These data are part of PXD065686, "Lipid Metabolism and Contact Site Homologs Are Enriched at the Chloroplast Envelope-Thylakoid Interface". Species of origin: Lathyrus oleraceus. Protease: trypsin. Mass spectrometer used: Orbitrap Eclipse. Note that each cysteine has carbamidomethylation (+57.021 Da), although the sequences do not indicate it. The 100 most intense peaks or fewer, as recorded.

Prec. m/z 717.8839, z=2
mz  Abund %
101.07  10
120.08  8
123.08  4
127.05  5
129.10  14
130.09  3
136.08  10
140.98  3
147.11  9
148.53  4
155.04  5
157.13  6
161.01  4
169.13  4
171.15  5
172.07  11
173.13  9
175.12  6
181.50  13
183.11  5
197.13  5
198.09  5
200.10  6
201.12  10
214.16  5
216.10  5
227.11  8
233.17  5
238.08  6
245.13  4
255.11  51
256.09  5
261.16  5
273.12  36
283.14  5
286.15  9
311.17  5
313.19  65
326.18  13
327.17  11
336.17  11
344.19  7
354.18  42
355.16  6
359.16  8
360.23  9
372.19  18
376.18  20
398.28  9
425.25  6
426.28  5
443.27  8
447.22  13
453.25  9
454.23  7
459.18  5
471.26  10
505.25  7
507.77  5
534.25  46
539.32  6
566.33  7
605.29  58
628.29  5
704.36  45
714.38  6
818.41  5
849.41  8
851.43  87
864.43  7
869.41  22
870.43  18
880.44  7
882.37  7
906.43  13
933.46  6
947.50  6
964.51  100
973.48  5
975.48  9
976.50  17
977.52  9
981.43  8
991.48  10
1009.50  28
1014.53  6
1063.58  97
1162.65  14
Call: GNTVVLFVASANDK, probability 0.99
Formula: C63H103N17O21 | Calculated monoisotopic mass: 1433.7514 Da | Precursor error: +1.3 ppm | Explained intensity: 62% | Taxon: Pisum sativum | Residues whose order the peaks leave open: G1-N2, N12-D13
Fragment annotation:
m/z 964.51: y9
m/z 1063.58: y10
m/z 851.43: y8
m/z 605.29: y6
m/z 255.11: b3-H2O
m/z 534.25: y5
m/z 704.36: y7
m/z 354.18: b4-H2O
m/z 273.12: b3
m/z 376.18: y3
m/z 372.19: b4
m/z 1162.65: y11
m/z 129.10: y1-H2O
m/z 447.22: y4
m/z 172.07: b2
m/z 471.26: b5
m/z 201.12: internal TV
m/z 453.25: b5-H2O
m/z 147.11: y1
m/z 173.13: internal TV-CO
m/z 360.23: internal VLF
m/z 120.08: imm(F)
m/z 359.16: y3-NH3
m/z 566.33: b6-H2O
m/z 344.19: a4
m/z 454.23: b5-NH3
m/z 355.16: b4-NH3
m/z 714.38: b7-NH3
m/z 155.04: b2-NH3
m/z 216.10: internal NT
m/z 198.09: internal NT-H2O
m/z 183.11: internal TV-H2O
m/z 256.09: b3-NH3
m/z 245.13: a3
m/z 130.09: y1-NH3